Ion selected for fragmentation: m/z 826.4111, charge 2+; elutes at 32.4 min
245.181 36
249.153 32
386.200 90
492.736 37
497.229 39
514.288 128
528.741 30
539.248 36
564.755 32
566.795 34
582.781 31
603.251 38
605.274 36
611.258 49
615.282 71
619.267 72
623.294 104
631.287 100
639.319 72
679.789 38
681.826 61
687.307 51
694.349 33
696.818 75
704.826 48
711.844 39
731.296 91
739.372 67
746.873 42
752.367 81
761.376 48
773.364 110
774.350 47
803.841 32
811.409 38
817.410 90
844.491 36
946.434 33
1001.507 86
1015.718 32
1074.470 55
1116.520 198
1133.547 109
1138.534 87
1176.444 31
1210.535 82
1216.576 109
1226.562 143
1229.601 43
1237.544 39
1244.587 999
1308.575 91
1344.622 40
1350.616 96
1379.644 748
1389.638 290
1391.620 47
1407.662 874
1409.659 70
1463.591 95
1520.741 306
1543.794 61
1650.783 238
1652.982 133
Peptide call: VANTKPQDFDQYIL [99%]
Modifications: none | Molecular formula: C75H114N18O24 | Theoretical neutral mass: 1650.8253 Da | Error: -10.7 ppm | Explained intensity: 47% | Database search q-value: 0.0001 | Specificity: one end was not made by the enzyme
Explained peaks:
mz,ion
1138.534,y9
386.200,b4
1001.507,b9
1116.520,b10
1244.587,b11
1407.662,b12
1520.741,b13
492.736,b9-17(2+)
1226.562,b11-18
1389.638,b12-18
752.367,b13-17(2+)
817.410,precursor-18(2+)
731.296,PQDFDQ internal

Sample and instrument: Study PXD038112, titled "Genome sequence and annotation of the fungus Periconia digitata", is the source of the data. The sample is from Periconia digitata. The peptides come from proteins digested with trypsin. Which instrument? timsTOF Pro.